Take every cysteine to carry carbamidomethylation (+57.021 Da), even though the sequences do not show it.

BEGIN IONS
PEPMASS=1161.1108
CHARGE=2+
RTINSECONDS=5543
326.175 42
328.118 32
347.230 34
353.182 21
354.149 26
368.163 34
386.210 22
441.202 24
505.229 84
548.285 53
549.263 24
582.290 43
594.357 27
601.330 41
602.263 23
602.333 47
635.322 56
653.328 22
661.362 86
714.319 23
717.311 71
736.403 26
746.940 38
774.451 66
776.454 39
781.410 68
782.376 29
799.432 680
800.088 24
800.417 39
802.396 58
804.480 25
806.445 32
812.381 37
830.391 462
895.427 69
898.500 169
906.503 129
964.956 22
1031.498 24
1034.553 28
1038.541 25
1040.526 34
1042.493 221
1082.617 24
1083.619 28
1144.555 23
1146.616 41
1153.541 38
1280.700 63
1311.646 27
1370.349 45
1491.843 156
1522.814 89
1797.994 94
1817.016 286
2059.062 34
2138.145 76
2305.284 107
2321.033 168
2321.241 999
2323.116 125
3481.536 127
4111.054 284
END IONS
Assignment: FELDPDIPLQAALVPTPETVR
Est. probability: 90%
Other candidates: none
Mods: none | Monoisotopic mass: 2320.2315 Da | Intensity explained: 55% | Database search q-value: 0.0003 | Precursor neutral mass: 2320.207 Da | Residues the ladder does not order: F1-D4, P5-D6, P8-L9, Q10-A11, A12-L13, P15-T16, P17-R21
Annotated peaks:
| m/z | ion |
|---|---|
| 505.23 | b4 |
| 594.36 | int. PLQAAL |
| 601.33 | y5 |
| 717.31 | b6 |
| 781.41 | y7-H2O |
| 799.43 | y7 |
| 802.40 | a7 |
| 812.38 | b7-H2O |
| 830.39 | b7 |
| 898.50 | y8 |
| 1040.53 | b9 |
| 1082.62 | y10 |
| 1083.62 | y10 isotope |
| 1491.84 | y14 |
| 1522.81 | b14 |
| 1817.02 | y17 |
| 2321.24 | precursor |

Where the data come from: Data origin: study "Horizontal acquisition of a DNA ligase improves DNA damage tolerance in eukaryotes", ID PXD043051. Species: Adineta vaga. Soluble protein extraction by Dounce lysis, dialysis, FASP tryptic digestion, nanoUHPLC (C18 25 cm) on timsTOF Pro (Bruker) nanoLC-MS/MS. Sample conditions: material: whole animal soluble protein extract. The peptides result from digestion with trypsin. Mass spectrometer: timsTOF Pro.